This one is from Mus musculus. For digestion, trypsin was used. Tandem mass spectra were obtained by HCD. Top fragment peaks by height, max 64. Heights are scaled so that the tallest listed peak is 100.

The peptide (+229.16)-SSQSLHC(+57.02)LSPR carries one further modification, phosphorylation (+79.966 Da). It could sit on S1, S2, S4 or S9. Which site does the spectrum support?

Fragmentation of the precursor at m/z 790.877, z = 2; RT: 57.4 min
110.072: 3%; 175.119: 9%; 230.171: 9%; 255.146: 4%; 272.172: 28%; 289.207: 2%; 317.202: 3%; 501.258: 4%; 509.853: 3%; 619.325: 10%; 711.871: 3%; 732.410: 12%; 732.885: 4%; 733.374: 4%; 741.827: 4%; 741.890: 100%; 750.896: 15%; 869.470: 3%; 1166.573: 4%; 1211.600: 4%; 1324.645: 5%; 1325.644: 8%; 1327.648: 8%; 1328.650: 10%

The modification must be on S9, not on S4, to fit b4 at 619.325, b5 at 732.410 and b6 at 869.470. S9 fits b4 at 619.325, b5 at 732.410 and b6 at 869.470; the alternative, S2, fails to. What is seen for b4 at 619.325, b5 at 732.410 and b6 at 869.470 fits S9 and does not fit S1. site: S9 | peptide: (+229.16)-SSQSLHC(+57.02)LS(+79.97)PR.

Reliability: 0.99
Marked peaks:
741.890: precursor-H3PO4(2+)
272.172: y2
732.410: b5
619.325: b4
230.171: tag ion
175.119: y1
1211.600: b9-H3PO4
255.146: y2-NH3
1166.573: y10-H3PO4
869.470: b6
110.072: imm H
317.202: b1
289.207: a1